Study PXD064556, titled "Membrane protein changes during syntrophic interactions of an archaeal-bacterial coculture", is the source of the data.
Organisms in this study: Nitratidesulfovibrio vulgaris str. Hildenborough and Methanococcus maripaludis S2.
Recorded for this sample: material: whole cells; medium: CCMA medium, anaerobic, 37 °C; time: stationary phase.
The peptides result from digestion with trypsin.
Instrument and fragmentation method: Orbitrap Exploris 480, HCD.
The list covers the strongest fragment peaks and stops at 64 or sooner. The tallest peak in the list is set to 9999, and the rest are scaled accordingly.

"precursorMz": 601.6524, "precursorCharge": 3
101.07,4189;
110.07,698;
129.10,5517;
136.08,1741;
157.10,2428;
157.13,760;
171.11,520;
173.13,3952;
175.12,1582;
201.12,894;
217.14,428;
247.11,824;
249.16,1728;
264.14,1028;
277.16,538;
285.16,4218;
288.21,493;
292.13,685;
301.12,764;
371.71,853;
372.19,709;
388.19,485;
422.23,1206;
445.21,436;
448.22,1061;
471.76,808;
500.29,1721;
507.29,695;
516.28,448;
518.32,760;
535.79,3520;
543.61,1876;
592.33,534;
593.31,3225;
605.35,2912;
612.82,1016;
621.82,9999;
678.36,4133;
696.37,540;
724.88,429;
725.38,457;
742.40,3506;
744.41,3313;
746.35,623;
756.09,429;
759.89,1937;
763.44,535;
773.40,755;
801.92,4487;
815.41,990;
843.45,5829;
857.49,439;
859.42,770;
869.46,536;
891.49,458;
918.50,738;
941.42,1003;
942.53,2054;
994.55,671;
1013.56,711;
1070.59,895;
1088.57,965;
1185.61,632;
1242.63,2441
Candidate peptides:
1. TVGPGPHYHLPFPVER, probability 0.99
Theoretical neutral mass: 1801.9264 Da
Bond coverage: 9 of 15
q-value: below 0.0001
Measured neutral mass: 1801.935 Da
Fragment annotation: imm. H at 110.07, imm. Y at 136.08, a2 at 173.13, y1 at 175.12, b2 at 201.12, y4 at 500.29, y11(2+) at 696.37, y12(2+) at 724.88, y12(2+) isotope at 725.38, y6 at 744.41, y13(2+) at 773.40, y14(2+) at 801.92, y7 at 857.49, y8 at 994.55
Further peaks fit a co-eluting peptide: GVQYLGNGAVTHSMVIR (3+, m/z 601.32): b2 at 157.10, b3 at 285.16, y2 at 288.21, b4 at 448.22, y4 at 518.32, y5 at 605.35, y6 at 742.40, y7 at 843.45, y8 at 942.53, y9 at 1013.56